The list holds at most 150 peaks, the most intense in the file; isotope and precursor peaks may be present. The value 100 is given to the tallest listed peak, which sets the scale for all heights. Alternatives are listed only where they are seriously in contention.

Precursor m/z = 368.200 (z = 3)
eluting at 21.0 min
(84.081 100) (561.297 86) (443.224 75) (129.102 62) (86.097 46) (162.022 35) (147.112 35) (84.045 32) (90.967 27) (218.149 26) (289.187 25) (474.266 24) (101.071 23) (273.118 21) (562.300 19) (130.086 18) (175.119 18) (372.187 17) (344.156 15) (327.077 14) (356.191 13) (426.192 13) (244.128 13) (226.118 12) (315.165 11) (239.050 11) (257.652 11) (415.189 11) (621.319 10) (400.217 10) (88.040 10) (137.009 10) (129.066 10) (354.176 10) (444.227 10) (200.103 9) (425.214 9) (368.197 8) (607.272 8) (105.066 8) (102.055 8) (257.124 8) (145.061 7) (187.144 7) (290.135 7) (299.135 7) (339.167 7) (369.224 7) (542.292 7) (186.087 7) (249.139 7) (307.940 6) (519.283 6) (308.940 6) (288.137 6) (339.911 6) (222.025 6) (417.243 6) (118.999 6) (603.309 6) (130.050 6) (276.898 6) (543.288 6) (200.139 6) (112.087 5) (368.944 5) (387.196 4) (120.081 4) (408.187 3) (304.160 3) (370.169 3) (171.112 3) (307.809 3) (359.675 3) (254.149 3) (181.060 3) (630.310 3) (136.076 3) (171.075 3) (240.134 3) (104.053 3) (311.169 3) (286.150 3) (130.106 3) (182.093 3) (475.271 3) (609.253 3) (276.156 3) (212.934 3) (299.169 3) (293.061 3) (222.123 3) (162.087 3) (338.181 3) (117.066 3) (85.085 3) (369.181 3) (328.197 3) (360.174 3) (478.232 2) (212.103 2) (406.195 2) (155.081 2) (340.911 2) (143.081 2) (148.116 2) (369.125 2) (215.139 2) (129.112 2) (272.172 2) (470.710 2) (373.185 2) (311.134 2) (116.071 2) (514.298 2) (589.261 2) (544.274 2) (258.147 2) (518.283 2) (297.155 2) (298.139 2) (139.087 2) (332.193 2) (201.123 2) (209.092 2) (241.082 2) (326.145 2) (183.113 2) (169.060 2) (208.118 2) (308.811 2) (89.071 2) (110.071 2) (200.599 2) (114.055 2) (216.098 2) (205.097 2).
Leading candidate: DKQAVSGQAAK
Confidence: 0.99
Modifications: none; Chemical formula: C45H79N15O17; Intensity explained: 57%; Protein's organism: Macaca mulatta; Neutral mass: 1101.578 Da
Matched peaks: y1 147.112, y2 218.149, y3 289.187, y4 417.243, y5 474.266, y6 561.297, b2 244.128, b3 372.187, b4 443.224, b5 542.292, b6^2 315.165, y1-H2O 129.102, y1-NH3 130.086, y2-H2O 200.139, y2-NH3 201.123, y4-NH3 400.217, y6-H2O 543.288, y6-NH3 544.274, b2-H2O 226.118, b2-NH3^2 114.055, b3-H2O 354.176, b4-H2O 425.214, a1 88.040, a5 514.298, precursor^3 368.197, internal GQA 257.124, internal SGQ 273.118, internal QAV 299.169, internal KQA 328.197, internal SGQA 344.156, imm Q-NH3 84.045, imm K-NH3 84.081, imm Q 101.071, imm K-NH3 iso1 85.085, y1 iso1 148.116, b4 iso1 444.227, y5 iso1 475.271, y6 iso1 562.300

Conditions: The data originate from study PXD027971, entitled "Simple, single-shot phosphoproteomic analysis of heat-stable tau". Species in the dataset: Macaca mulatta and Rattus norvegicus. Experimental condition: material: dorsolateral prefrontal cortex; time: 28.6 years of age; age group: aged; extract: heat-stable fraction, total lysate (unenriched). Proteolysis: trypsin. The data come from Q Exactive.